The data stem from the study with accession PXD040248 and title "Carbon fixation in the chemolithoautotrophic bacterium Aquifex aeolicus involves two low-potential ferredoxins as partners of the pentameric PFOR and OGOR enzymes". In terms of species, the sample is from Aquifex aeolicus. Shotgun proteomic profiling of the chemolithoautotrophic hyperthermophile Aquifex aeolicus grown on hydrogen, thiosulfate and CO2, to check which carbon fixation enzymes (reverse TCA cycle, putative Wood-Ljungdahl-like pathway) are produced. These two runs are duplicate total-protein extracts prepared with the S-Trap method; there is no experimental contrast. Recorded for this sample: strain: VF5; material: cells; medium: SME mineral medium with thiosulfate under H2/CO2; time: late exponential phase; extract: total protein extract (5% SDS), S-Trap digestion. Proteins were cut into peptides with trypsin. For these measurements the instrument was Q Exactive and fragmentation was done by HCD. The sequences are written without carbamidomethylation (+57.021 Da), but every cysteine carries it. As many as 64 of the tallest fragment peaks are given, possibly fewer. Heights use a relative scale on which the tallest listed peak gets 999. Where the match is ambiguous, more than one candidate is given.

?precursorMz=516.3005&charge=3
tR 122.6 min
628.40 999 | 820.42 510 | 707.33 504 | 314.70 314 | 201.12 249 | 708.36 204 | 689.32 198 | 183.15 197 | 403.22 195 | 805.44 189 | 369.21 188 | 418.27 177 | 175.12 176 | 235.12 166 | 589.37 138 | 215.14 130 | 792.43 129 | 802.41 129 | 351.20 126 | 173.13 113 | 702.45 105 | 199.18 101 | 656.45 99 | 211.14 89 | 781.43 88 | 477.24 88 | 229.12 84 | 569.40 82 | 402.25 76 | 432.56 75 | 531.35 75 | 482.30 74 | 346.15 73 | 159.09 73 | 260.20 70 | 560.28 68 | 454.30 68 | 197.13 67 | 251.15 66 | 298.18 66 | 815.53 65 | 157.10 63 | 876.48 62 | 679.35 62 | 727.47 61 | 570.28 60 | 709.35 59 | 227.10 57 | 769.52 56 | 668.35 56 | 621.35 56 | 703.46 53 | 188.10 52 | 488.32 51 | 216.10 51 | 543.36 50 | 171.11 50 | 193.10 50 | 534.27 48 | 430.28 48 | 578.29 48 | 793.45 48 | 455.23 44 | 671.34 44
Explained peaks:
260.20 → y(2) +LK
418.27 → y(4) +SA
531.35 → y(5) +I
628.40 → y(6) +P
314.70 → y(6)^2+
727.47 → y(7) +V
235.12 → b(2) +HP
477.24 → b(4) +EL
578.29 → b(5) +T
707.33 → b(6) +E
820.42 → b(7) +I
201.12 → y(4)-17^2+
346.15 → b(3)-18
560.28 → b(5)-18
689.32 → b(6)-18
802.41 → b(7)-18
792.43 → a(7)
183.15 → internal-PI-28
197.13 → internal-VP
211.14 → internal-PI
215.14 → internal-LT
227.10 → internal-PE
298.18 → internal-PIS
369.21 → internal-PISA
570.28 → internal-PELTE
Best hit: HPELTEIVPISALK
Confidence: 0.99
Mods: none
Calculated monoisotopic mass: 1545.8766 Da
Explained intensity: 60%
From protein: GTPase Era (era, O67800)
Location: 145-158
Measured neutral mass: 1545.880 Da